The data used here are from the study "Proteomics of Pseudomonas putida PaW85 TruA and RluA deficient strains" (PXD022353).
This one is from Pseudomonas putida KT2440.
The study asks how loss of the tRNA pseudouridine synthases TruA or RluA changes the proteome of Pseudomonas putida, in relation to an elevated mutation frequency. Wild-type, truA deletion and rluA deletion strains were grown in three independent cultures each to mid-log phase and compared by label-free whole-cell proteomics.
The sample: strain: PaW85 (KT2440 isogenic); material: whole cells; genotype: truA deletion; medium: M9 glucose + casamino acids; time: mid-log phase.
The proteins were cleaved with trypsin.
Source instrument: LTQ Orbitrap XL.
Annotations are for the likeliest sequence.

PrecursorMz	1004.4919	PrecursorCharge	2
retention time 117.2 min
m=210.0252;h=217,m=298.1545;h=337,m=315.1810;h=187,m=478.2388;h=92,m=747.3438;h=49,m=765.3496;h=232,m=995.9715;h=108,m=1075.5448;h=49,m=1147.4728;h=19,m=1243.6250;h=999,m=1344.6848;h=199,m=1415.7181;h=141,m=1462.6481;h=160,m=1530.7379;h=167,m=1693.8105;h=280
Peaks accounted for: 298.15 b2-NH3; 315.18 b2; 478.24 b3; 747.34 b6-H2O; 765.35 b6; 995.97 prec-NH3 2+; 1075.54 y10; 1243.63 y12; 1344.68 y13; 1415.72 y14; 1530.74 y15; 1693.81 y16
Ranking: {"WKYDATPATENATGDIVR": "90%"}
Mods: none
Elemental formula: C88H134N24O30
Precursor error: -0.3 ppm
Share of listed intensity explained: 88%
Bonds covered: 6 of 17
Protein's organism: Pseudomonas putida
Order not fixed by the main ion series: W1-K2, P7-A8, T9-R18